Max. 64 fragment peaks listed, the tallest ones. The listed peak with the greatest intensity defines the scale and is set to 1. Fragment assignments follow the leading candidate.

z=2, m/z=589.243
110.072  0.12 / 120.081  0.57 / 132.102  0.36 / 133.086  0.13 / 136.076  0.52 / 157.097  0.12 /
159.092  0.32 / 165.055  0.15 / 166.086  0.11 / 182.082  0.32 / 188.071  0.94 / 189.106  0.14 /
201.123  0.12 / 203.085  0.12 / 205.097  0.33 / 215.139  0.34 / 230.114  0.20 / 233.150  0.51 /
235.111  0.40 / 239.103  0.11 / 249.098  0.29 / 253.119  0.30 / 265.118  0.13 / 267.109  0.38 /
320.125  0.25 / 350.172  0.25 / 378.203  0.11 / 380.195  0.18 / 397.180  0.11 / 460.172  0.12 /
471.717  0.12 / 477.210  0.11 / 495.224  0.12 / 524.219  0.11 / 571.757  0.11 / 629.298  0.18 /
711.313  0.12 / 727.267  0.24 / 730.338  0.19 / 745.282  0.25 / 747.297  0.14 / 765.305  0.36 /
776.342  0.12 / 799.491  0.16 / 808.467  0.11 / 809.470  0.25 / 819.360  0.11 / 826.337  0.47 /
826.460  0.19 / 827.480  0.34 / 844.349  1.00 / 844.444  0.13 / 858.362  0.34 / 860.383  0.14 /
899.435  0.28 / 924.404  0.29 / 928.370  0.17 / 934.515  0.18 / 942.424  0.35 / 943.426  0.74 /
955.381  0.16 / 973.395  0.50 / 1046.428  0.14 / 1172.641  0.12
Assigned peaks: 205.097 y1, 320.125 y2, 267.109 b2, 380.195 b3, 495.224 b4, 858.362 b7, 973.395 b8, 249.098 b2-18, 477.210 b4-18, 711.313 b6-18, 955.381 b8-18, 110.072 immonium H, 120.081 immonium F, 159.092 immonium W
Proposed sequence: EHIDSFEDW
Match confidence: 0.99
Formula: C53H68N12O19
Monoisotopic mass: 1176.4724 Da
Share of listed intensity explained: 23%
Protein match: Ankyrin repeat and SOCS box protein 2 (ASB2, Q96Q27)
Protein positions: 575-583
Observed mass: 1176.471 Da

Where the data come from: The sample material stems from Homo sapiens. Sample conditions: material: primary tumor tissue (colon); clinical group: colorectal adenocarcinoma; extract: HLA class I peptides (W6/32 immunoprecipitation). Enzyme field: none; sample not digested. Measured on Orbitrap Ascend.